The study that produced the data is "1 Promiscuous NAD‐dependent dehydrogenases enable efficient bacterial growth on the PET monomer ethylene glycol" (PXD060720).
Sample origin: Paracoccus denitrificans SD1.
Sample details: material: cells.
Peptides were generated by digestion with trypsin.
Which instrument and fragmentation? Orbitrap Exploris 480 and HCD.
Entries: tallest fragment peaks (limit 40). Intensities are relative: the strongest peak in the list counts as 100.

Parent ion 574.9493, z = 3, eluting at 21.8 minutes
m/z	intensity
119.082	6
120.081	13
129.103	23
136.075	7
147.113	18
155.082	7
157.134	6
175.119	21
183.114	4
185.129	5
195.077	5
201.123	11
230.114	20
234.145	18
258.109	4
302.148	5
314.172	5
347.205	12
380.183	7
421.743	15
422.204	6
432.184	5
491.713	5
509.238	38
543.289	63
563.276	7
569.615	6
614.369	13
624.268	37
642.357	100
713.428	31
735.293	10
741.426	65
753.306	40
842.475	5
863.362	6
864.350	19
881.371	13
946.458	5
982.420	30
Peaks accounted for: y1 (147.113); y2 (234.145); y4 (422.204); y5 (509.238); y6 (624.268); y7 (753.306); y8 (881.371); y9 (982.420); y9^2 (491.713); b5 (543.289); b6 (642.357); b7 (741.426); b8 (842.475); b8^2 (421.743); y1-H2O (129.103); y7-H2O (735.293); y8-H2O (863.362); y8-NH3 (864.350); y8-H2O^2 (432.184); a7 (713.428); int(LS-H2O) (183.114); int(LS) (201.123); int(TQ) (230.114); int(QE) (258.109)
Rank 1: RLSGEVVTQEN(+0.98)SGMSK (prob. 99%)
Mass error: +0.4 ppm; Bonds covered: 10 of 15; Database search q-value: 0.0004; Taxon: Paracoccus denitrificans; Order not shown by the fragments: R1-E5, G13-M14